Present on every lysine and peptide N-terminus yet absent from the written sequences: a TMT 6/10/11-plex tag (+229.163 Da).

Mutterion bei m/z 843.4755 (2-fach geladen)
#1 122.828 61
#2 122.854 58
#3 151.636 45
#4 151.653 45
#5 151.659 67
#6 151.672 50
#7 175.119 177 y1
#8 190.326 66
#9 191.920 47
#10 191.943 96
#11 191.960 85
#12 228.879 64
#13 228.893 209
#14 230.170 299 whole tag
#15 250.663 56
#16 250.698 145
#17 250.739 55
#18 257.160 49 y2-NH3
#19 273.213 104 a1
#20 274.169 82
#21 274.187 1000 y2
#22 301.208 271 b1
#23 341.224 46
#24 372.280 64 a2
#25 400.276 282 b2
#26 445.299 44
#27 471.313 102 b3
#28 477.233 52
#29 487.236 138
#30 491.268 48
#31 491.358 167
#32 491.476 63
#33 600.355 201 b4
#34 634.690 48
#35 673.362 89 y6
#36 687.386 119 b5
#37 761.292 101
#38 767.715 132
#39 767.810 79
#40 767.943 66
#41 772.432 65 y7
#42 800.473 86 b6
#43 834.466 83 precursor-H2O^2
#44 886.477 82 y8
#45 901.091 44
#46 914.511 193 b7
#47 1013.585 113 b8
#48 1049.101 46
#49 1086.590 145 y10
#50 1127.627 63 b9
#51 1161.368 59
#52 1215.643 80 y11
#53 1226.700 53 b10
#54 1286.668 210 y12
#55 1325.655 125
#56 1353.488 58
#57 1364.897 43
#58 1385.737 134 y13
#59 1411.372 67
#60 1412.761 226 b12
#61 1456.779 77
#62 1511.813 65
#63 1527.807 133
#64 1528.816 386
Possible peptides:
  AVAESLNVNVADVR | almost certain, 99%
Mods: only the fixed ones | Formula: C69[13C]4H125N20[15N]O24 | Calculated mass: 1684.9311 Da | Bond coverage: 12 of 13 | Precursor neutral mass: 1684.936 Da | Stretches of unproven order: A11-D12

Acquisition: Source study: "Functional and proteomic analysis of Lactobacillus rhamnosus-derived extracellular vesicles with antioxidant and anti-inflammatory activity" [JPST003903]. The origin of the sample is Lacticaseibacillus rhamnosus. Recorded for this sample: strain: BS-Pro-8 (KCTC 15876BP); material: bacterial vesicles (extracellular vesicles and cell-derived vesicles, pooled); method: TMT 6-plex, nano-LC C18, Orbitrap Exploris 480; tmt channels: extracellular vesicles and cell-derived vesicles. Protein cleavage by trypsin. Fragmented by HCD.